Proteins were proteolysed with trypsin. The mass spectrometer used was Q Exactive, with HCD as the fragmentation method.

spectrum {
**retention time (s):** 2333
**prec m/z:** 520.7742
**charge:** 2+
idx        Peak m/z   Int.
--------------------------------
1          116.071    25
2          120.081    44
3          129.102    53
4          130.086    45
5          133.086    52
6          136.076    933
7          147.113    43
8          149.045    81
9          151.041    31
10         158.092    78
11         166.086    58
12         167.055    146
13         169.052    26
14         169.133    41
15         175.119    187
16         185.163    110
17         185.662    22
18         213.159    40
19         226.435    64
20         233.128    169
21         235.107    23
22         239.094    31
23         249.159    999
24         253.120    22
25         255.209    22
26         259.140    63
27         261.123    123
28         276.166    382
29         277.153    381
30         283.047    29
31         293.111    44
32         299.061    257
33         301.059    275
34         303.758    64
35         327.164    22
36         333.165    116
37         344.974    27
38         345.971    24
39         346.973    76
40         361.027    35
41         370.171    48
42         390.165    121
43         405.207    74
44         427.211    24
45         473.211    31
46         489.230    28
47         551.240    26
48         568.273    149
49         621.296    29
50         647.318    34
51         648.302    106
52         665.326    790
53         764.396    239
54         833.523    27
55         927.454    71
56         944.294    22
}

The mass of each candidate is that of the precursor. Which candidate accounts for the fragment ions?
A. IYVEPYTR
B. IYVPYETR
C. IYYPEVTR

Choice B, IYVPYETR.

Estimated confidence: 0.99
Fragment matches: 136.076 imm. Y; 158.092 y1-17; 175.119 y1; 233.128 int. PY-28; 249.159 a2; 259.140 b2-18; 261.123 int. PY; 276.166 y2; 277.153 b2; 293.111 int. YE; 333.165 y5(2+); 390.165 int. PYE; 405.207 y3; 489.230 int. VPYE; 551.240 y4-17; 568.273 y4; 647.318 y5-18; 648.302 y5-17; 665.326 y5; 764.396 y6; 927.454 y7